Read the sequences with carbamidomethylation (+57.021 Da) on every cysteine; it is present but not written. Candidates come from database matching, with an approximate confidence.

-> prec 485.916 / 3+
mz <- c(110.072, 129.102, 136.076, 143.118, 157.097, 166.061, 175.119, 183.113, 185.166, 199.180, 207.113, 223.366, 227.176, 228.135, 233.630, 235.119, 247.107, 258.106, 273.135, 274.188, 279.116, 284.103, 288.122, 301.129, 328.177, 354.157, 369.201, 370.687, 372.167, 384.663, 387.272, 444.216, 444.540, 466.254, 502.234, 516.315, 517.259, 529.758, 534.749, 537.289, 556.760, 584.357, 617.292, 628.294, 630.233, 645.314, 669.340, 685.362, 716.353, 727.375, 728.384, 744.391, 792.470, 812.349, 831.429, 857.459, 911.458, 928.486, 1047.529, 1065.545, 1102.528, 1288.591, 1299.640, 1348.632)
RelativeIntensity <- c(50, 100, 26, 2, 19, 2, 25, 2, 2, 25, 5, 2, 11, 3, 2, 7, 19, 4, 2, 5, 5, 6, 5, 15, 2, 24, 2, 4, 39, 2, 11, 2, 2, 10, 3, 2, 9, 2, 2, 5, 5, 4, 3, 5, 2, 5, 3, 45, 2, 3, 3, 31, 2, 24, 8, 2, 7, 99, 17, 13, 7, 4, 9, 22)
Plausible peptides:
1. GVAYHPSNNELVR - high, 99%
Modifications: none
Chemical formula: C63H98N20O20
Monoisotopic mass: 1454.7266 Da
Intensity explained: 58%
Cleavages seen: 9 of 12
Observed mass: 1454.726 Da
Cleavage: one end was not made by the enzyme
Peaks accounted for: y1 (175.119), y2 (274.188), y3 (387.272), y4 (516.315), y7 (831.429), y8 (928.486), y9 (1065.545), y11 (1299.640), b2 (157.097), b3 (228.135), y6-NH3 (727.375), y8-NH3 (911.458), y9-H2O (1047.529), a2 (129.102), int(HP) (235.119), int(YH-CO) (273.135), int(YH) (301.129), int(AYH) (372.167), immonium H (110.072), immonium Y (136.076)

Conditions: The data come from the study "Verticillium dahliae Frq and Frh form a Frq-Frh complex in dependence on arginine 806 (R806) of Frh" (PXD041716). The sample is from Verticillium dahliae JR2. The study tests whether the clock proteins Frq and Frh of the plant pathogenic fungus Verticillium dahliae form a complex, and whether this depends on arginine 806 of Frh. GFP pull-downs from strains expressing Frh-GFP or Frh(R806H)-GFP were compared with a wild-type control carrying free GFP, in three biological replicates. The sample: strain: JR2; material: mycelium; medium: simulated xylem medium; time: 2 days; extract: GFP pull-down eluate. Proteolysis: trypsin. The spectra were recorded on Q Exactive HF. Note that fragments of known charge are reported as if singly charged.